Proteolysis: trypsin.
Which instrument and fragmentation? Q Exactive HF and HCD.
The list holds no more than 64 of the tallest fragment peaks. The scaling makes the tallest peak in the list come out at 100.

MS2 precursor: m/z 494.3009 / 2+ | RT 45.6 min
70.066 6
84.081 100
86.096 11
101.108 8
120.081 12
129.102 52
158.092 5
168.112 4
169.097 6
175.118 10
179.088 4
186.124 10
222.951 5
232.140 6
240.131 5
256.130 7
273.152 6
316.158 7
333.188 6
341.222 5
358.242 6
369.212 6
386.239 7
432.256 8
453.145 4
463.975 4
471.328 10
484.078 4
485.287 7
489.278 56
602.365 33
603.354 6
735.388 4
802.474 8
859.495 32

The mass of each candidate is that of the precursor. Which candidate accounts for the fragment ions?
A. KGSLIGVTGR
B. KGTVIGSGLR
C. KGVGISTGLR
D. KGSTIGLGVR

The answer is A. How many b and y ions match? 11 for A, 8 for B, 4 for C and 5 for D.

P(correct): 0.99
Ion assignments: 84.081: K-NH3 immonium; 86.096: L/I immonium; 101.108: a1; 158.092: y1-NH3; 168.112: b2-H2O; 169.097: b2-NH3; 175.118: y1; 186.124: b2; 232.140: y2; 256.130: b3-NH3; 273.152: b3; 316.158: y3-NH3; 333.188: y3; 358.242: a4; 369.212: b4-NH3; 386.239: b4; 432.256: y4; 485.287: prec-H2O++; 489.278: y5; 602.365: y6; 802.474: y8; 859.495: y9